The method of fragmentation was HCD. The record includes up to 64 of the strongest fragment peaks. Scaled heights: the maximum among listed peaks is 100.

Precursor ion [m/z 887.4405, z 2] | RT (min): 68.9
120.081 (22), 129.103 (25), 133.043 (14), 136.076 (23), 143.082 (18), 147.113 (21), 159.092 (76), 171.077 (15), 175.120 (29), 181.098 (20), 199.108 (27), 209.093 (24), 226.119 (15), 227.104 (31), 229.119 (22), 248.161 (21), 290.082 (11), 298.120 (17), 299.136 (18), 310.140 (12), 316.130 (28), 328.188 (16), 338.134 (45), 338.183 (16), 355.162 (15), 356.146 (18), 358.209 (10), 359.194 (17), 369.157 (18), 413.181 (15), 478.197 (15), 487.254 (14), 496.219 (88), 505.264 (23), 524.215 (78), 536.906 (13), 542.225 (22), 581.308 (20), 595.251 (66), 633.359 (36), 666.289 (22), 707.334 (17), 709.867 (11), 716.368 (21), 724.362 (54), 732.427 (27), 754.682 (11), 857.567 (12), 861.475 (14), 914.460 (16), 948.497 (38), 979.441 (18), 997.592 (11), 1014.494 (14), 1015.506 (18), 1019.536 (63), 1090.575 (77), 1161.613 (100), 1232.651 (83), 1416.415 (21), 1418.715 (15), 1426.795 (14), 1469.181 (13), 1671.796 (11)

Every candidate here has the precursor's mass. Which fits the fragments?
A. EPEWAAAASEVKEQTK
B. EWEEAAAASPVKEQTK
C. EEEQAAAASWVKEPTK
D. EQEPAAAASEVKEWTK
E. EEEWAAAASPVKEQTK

The answer is A, EPEWAAAASEVKEQTK. b and y ions matched to peaks: 17 for A, 6 for B, 2 for C, 2 for D and 5 for E.

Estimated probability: 0.99
Assigned peaks: 1161.613 y11 | 1232.651 y12 | 524.215 b4-H2O | 1090.575 y10 | 159.092 imm. W | 595.251 b5-H2O | 1019.536 y9 | 338.134 b3-H2O | 948.497 y8 | 633.359 y5 | 227.104 b2 | 316.130 internal EW | 732.427 y6 | 199.108 a2 | 129.103 y1-H2O | 209.093 b2-H2O | 505.264 y4 | 542.225 b4 | 666.289 b6-H2O | 229.119 internal EV | 147.113 y1 | 248.161 y2 | 581.308 y11(2+) | 356.146 b3 | 143.082 internal AA | 298.120 internal EW-H2O | 359.194 y3-NH3 | 413.181 internal PEW | 1418.715 y13 | 861.475 y7 | 487.254 y4-H2O | 709.867 y13(2+) | 358.209 y3-H2O